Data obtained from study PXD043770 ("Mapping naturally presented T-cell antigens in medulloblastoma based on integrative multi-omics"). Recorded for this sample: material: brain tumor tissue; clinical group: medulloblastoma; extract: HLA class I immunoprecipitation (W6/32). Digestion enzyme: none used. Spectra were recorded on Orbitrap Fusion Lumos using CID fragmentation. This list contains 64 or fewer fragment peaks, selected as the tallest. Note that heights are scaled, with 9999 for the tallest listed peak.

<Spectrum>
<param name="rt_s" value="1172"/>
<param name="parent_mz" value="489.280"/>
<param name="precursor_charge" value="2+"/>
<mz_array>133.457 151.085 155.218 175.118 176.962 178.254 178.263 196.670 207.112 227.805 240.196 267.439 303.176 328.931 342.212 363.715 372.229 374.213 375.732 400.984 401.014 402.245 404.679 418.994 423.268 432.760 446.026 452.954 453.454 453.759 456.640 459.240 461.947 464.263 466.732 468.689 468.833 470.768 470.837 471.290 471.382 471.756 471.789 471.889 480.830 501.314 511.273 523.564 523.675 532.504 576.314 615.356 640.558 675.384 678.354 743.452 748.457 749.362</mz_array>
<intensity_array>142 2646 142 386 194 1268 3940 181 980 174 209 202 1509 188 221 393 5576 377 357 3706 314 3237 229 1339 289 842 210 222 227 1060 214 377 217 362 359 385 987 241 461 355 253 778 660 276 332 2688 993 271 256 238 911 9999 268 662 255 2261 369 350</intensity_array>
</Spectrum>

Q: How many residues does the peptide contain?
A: A total of 9 residues.

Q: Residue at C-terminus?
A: Arginine, R.

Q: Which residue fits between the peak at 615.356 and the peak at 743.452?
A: A gap of 128.096 fits lysine (K), residue mass 128.095.

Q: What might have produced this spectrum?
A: AYKNVVGAR
Reliability: almost certain, 99%
Runners-up: none

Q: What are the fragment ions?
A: 175.118 = y1 | 207.112 = a2 | 303.176 = y3 | 342.212 = KNV internal | 363.715 = y7-NH3²⁺ | 372.229 = y7²⁺ | 402.245 = y4 | 453.759 = y8²⁺ | 501.314 = y5 | 576.314 = b5 | 615.356 = y6 | 675.384 = b6 | 743.452 = y7